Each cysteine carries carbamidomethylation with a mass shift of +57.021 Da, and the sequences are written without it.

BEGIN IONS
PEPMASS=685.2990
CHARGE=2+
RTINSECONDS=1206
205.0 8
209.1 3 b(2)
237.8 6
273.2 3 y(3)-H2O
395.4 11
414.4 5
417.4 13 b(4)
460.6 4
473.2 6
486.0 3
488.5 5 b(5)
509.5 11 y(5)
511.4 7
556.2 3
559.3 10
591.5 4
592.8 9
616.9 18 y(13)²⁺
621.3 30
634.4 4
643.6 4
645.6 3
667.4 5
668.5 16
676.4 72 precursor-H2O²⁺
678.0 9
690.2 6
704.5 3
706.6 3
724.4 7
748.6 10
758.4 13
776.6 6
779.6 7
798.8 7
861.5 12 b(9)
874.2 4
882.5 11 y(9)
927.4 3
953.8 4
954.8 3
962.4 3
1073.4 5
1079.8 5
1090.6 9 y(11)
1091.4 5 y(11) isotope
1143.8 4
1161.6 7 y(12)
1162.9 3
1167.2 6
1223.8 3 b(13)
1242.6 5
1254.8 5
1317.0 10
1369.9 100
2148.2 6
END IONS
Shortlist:
1) HAAHAGSNDFASGK, probability 99%
Modifications: none | Molecular formula: C57H84N20O20 | Calculated monoisotopic mass: 1368.6171 Da | Precursor mass error: -24.5 ppm | Matched intensity: 32% | Backbone bonds with an ion: 7 of 13 | From protein: Extracellular solute-binding protein, family 5 (dnl_52970, A0A975BCM1) | Position in protein: 164-177 | Measured neutral mass: 1368.583 Da | Order taken from the database: G6-D9, F10-G13

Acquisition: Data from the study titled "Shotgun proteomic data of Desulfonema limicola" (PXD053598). The sample analysed here came from Desulfonema limicola str. Jadebusen. Cell pellets lysed in urea/thiourea buffer, reduced, alkylated, trypsin in-solution digest; 1 µg peptides on nanoRSLC trap plus 25 cm C18 column, 240-min gradient, captive spray ESI positive, amaZon speed ETD ion trap, top-20 MS/MS. The protein sample was treated with trypsin for digestion. The mass spectrometer was Bruker Daltonics amaZon series. Expect fragment mass errors of up to 0.5 m/z.